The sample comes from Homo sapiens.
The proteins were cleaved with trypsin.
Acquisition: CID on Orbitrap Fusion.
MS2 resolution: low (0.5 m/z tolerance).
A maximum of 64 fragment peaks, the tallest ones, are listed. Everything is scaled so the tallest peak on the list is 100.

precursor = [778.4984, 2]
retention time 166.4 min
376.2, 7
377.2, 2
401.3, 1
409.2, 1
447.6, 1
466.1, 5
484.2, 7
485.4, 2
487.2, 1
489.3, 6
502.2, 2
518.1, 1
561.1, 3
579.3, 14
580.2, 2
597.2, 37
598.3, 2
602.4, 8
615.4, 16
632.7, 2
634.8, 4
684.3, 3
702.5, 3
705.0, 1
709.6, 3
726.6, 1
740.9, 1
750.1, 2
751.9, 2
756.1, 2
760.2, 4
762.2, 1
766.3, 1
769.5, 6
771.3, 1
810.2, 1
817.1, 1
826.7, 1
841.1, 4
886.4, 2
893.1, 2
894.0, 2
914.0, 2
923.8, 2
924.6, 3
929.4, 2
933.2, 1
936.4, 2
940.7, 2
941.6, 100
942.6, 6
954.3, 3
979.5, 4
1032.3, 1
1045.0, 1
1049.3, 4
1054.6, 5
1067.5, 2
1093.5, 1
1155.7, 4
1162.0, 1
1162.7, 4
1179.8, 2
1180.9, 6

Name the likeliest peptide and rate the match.
STVLTIPEIIIK[TMT6plex] 99%

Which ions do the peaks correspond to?
376.2 y(1), 489.3 y(2), 602.4 y(3), 941.6 y(6), 1054.6 y(7), 1155.7 y(8), 615.4 b(6), 1067.5 b(10), 924.6 y(6)-17, 484.2 b(5)-18, 597.2 b(6)-18, 936.4 b(9)-18, 1162.7 b(11)-18, 769.5 precursor-18^2, 377.2 y(1)+i, 485.4 b(5)-18+i, 598.3 b(6)-18+i, 942.6 y(6)+i

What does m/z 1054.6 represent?
The peak at m/z 1054.6 belongs to y(7), i.e. the last 7 residues (IPEIIIK), charge 1+.